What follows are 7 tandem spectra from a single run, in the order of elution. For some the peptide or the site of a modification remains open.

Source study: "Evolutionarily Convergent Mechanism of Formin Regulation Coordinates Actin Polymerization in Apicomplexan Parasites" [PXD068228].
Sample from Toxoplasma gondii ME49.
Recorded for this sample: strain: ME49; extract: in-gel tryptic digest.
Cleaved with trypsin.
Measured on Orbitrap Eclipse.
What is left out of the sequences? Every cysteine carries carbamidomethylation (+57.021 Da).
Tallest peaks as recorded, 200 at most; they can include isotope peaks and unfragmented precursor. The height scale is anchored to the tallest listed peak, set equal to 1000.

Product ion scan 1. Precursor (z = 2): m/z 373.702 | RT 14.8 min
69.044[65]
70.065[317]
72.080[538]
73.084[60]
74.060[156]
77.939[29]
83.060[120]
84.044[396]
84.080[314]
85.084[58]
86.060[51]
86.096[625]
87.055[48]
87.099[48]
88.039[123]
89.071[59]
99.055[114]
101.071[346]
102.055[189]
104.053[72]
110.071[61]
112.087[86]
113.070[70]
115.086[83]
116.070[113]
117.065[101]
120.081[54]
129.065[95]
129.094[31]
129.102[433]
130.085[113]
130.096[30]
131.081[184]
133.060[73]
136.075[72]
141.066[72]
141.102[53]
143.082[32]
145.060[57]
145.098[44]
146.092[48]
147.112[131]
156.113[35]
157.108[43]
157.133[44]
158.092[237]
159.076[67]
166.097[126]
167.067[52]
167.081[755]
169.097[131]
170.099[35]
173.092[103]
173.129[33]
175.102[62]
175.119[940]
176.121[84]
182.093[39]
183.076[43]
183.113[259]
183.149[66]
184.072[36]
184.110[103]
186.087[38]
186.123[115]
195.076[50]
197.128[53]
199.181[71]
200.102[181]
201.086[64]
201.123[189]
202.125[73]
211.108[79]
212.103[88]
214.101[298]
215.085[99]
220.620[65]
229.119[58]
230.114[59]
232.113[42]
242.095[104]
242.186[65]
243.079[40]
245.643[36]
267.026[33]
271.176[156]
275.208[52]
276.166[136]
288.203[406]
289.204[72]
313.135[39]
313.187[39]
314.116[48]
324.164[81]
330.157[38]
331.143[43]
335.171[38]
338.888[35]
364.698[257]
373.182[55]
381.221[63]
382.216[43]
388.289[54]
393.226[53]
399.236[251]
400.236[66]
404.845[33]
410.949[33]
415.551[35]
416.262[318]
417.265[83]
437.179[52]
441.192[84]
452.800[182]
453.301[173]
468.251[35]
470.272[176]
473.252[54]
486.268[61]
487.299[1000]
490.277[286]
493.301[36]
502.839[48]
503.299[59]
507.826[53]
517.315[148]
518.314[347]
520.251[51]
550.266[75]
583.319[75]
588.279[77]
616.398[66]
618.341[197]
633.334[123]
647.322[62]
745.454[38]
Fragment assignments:
* 72.080 = V immonium
* 73.084 = V immonium iso1
* 86.096 = L/I immonium
* 87.099 = L/I immonium iso1
* 112.087 = R-NH3 immonium
* 157.108 = y1-H2O
* 158.092 = y1-NH3
* 175.119 = y1
* 176.121 = y1 iso1
* 200.102 = internal AGA
* 232.113 = a2
* 242.095 = b2-H2O
* 271.176 = y2-NH3
* 288.203 = y2
* 289.204 = y2 iso1
* 313.135 = b3-H2O
* 313.187 = internal AGAL
* 324.164 = y6^2
* 331.143 = b3
* 364.698 = precursor-H2O^2
* 399.236 = y4-NH3
* 400.236 = y4-NH3 iso1
* 416.262 = y4
* 417.265 = y4 iso1
* 441.192 = b5-H2O
* 470.272 = y5-NH3
* 487.299 = y5
* 647.322 = y6
Peptide candidates: {"VCAGALR": 0.70}

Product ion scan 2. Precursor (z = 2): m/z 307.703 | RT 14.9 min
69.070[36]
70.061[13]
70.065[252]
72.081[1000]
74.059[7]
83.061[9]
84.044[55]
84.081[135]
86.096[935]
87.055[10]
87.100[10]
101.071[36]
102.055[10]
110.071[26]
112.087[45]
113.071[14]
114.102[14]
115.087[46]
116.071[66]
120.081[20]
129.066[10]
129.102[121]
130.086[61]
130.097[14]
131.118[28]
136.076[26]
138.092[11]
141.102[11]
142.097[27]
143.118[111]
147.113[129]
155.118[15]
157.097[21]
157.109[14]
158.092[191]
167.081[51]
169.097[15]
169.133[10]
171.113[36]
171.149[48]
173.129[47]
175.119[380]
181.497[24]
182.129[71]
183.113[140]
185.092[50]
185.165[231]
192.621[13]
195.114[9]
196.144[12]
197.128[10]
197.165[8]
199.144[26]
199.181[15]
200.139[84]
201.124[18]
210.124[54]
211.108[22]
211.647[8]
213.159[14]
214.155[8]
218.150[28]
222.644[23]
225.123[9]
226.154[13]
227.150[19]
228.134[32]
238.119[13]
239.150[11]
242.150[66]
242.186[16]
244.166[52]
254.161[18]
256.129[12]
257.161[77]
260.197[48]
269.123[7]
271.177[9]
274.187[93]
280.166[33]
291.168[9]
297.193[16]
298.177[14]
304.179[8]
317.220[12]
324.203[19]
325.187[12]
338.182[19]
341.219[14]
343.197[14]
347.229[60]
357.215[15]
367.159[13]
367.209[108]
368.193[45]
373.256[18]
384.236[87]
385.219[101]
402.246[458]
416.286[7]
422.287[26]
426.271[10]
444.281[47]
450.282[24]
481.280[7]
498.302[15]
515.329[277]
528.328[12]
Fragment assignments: none
Peptide candidates: none found

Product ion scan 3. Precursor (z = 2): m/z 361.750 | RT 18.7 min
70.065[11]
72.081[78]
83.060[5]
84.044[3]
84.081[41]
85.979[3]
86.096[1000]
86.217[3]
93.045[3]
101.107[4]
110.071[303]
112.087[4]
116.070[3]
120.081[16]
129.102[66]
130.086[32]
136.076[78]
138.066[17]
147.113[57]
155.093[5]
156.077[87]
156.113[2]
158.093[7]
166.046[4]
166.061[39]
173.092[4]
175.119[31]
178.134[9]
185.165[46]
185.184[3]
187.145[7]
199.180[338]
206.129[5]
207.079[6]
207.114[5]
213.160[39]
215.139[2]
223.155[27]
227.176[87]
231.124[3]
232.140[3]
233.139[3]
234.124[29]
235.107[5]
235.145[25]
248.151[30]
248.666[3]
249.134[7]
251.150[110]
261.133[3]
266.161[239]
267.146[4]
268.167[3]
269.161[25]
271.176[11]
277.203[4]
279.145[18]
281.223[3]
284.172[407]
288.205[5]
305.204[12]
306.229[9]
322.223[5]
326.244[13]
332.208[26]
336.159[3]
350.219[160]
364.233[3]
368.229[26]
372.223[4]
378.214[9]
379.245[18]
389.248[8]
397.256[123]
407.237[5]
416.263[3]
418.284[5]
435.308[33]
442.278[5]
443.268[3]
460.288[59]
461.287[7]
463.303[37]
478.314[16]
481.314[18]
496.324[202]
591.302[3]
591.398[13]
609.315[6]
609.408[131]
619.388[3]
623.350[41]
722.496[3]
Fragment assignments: none
Peptide candidates: unassigned

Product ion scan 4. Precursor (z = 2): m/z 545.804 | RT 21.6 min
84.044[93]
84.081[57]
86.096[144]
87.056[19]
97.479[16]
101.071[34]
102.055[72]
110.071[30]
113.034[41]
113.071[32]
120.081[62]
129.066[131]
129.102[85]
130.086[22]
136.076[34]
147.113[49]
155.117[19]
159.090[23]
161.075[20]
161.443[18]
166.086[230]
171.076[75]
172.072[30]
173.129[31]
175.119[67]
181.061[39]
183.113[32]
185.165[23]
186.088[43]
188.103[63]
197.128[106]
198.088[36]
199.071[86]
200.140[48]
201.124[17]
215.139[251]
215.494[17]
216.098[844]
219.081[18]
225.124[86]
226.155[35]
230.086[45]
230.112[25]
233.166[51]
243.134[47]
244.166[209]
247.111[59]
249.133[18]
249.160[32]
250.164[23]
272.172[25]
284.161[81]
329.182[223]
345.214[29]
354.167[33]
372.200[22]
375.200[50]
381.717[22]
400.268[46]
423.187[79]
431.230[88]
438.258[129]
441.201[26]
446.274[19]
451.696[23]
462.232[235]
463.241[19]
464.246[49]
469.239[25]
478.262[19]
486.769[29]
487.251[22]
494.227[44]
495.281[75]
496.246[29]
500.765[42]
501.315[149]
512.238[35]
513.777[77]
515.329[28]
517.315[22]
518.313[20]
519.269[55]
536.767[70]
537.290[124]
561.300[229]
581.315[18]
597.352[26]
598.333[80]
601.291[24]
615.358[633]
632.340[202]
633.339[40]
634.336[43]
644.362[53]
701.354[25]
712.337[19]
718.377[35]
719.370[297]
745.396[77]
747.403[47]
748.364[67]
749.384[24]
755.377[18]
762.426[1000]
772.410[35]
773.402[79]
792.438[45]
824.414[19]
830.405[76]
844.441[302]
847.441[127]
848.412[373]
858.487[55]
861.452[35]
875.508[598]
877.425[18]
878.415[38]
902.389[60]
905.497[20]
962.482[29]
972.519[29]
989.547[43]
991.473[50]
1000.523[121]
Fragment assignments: none
Peptide candidates: not identified
Several fragments fit a peptide of similar m/z: EIESAVSAER (2+, m/z 545.77): y1 175.119, b2 243.134, y3 375.200, y4 462.232, y5 561.300, y6 632.340, y7 719.370, y8 848.412

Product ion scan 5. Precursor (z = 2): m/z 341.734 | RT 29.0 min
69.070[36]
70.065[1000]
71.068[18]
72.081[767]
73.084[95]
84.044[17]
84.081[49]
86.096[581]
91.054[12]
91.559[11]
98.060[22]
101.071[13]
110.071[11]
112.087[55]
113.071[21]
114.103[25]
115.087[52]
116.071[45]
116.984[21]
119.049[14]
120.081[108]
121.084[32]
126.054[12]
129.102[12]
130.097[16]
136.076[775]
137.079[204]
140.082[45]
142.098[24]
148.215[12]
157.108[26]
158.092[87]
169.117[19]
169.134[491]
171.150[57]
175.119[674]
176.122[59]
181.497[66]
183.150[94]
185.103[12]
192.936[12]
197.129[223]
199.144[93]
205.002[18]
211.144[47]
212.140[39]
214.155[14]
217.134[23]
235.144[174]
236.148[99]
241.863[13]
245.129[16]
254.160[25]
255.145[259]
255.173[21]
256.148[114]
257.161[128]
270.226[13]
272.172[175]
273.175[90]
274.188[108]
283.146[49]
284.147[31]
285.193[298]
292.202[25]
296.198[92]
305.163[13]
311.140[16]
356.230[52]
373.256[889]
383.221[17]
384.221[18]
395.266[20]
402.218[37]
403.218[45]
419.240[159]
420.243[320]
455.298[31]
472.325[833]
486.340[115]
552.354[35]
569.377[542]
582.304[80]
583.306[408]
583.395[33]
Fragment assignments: none
Peptide candidates: no reliable match

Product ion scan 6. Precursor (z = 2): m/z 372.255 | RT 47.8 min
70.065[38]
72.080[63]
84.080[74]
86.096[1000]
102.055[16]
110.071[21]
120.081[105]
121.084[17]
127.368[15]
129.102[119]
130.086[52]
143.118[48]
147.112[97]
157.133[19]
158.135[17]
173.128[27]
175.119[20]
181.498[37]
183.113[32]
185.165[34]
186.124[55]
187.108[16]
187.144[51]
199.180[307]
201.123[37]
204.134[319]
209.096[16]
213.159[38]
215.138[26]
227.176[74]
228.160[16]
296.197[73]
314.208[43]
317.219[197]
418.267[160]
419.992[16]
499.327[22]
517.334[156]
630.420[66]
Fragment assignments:
* 72.080 = V immonium
* 84.080 = K-NH3 immonium
* 86.096 = L/I immonium
* 129.102 = y1-H2O
* 130.086 = y1-NH3
* 147.112 = y1
* 185.165 = internal LV-CO
* 186.124 = y2-H2O
* 187.108 = y2-NH3
* 187.144 = internal TL-CO
* 199.180 = a2
* 201.123 = y4-NH3^2
* 204.134 = y2
* 213.159 = internal LV
* 215.138 = internal TL
* 227.176 = b2
* 296.197 = internal LVT-H2O
* 314.208 = internal LVT
* 317.219 = y3
* 418.267 = y4
* 499.327 = y5-H2O
* 517.334 = y5
* 630.420 = y6
Peptide candidates: {"LLVTLGK": 0.98}
Formula: C35H66N8O9
Explained intensity: 87%
Bond coverage: 6 of 6
Stretches of unproven order: none

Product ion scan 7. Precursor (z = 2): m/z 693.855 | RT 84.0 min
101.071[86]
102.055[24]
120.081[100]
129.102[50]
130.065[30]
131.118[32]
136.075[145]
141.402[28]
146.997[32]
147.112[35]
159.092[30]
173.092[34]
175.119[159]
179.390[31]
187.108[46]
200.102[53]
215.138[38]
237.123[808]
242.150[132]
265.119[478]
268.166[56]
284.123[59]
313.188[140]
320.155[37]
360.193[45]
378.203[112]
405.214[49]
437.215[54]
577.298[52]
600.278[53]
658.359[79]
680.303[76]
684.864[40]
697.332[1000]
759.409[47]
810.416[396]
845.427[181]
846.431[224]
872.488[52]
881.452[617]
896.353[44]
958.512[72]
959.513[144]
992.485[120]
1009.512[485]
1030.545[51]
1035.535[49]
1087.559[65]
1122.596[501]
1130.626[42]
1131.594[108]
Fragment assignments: none
Peptide candidates: unknown